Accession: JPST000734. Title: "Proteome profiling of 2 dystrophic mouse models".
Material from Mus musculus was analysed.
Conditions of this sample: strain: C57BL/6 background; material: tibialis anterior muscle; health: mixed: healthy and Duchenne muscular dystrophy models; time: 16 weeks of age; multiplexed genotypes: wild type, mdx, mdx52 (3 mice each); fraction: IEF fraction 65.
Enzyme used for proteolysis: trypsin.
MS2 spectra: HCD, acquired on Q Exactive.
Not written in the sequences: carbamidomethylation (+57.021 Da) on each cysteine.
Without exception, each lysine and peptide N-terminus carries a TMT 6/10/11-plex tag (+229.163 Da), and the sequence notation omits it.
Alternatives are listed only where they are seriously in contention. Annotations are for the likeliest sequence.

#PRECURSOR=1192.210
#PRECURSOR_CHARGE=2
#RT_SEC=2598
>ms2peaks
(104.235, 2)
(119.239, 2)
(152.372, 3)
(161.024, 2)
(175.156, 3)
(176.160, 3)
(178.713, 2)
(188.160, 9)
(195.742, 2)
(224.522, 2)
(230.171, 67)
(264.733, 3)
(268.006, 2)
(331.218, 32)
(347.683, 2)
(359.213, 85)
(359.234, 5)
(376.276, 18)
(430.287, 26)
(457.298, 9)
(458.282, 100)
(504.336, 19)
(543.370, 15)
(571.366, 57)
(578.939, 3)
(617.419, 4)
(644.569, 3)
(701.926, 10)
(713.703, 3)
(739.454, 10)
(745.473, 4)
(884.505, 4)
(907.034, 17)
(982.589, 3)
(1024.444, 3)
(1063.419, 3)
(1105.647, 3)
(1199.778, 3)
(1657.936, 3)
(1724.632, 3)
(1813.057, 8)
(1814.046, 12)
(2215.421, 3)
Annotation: y1 = 376.276 | y2 = 504.336 | y3 = 617.419 | y4 = 745.473 | y8(2+) = 701.926 | y12 = 1813.057 | y12(2+) = 907.034 | b1 = 359.213 | b2 = 458.282 | b3 = 571.366 | b5 = 739.454 | a1 = 331.218 | a2 = 430.287 | a3 = 543.370 | cleaved tag = 230.171 | y12 13C = 1814.046
Possible sequences:
  EVLPALEGNKEQIQK [0.99]
Mods: only the fixed ones
Formula: C98[13C]12H186N23[15N]3O31
Theoretical neutral mass: 2382.4091 Da
Bonds covered: 9 of 14
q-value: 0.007
Order taken from the database: P4-A5, L6-E7, G8-E11